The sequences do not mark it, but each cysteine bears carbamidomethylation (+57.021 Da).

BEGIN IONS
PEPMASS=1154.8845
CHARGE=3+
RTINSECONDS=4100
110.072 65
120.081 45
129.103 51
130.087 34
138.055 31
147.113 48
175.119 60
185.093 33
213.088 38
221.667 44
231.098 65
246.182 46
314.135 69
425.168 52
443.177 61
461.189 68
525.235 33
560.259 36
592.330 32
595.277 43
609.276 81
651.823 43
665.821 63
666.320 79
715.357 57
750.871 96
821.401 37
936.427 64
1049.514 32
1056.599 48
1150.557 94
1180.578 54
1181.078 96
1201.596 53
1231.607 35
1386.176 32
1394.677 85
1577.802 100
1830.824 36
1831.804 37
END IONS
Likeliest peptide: ETTEVNPETTPEVTNAALDEAVTIDNDKDTTK via the M+1 peak
Posterior probability: 0.90
Elemental formula: C143H233N37O62 | From protein: Protein MGARP (MGARP, Q8TDB4) | Species: Homo sapiens | Residues the ladder does not order: E1-T2, T3-E4, P7-T10, P11-V22, N26-D27, K28-T31
Explained peaks: 1181.08 [y22(2+)+i], 1150.56 [y10], 1394.68 [y26(2+)], 314.14 [b3-H2O], 461.19 [b4], 231.10 [b2], 936.43 [y8], 443.18 [b4-H2O], 1180.58 [y22(2+)], 129.10 [y1-H2O], 147.11 [y1], 213.09 [b2-H2O], 821.40 [y7], 560.26 [b5], 1231.61 [y11-H2O], 130.09 [y1-NH3], 592.33 [y5], 1049.51 [y9]

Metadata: Species: Homo sapiens. Conditions of this sample: material: kidney tissue; method: LC-MS/MS, Q Exactive HF. The sample was digested using trypsin. The peptide ions were fragmented by HCD.